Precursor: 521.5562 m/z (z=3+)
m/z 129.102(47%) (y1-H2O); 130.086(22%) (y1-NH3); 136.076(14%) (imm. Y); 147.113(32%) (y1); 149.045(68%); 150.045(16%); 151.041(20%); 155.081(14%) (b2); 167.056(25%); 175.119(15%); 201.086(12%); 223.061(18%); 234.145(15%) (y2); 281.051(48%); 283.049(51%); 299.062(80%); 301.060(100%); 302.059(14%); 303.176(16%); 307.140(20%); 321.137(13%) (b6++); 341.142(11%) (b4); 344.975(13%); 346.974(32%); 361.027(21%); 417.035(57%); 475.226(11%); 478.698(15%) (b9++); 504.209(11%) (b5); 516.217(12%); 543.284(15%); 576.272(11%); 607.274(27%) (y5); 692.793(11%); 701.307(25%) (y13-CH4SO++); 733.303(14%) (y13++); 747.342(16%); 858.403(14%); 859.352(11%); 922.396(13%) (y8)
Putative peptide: PGGEYHSNNPEM[Oxidation]SK
Probability correct: 98%
Next best: none close
Modified residues: oxidation on M12
Molecular formula: C64H95N19O25S
Monoisotopic mass: 1561.6467 Da
Mass error: +0.0 ppm
Intensity explained: 27%
Bonds covered: 8 of 13
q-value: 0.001
Measured neutral mass: 1561.647 Da

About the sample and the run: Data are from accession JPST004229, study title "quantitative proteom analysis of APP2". The sample material stems from Arabidopsis thaliana. The proteins were cleaved with trypsin. Measured on Orbitrap Exploris 480 (HCD).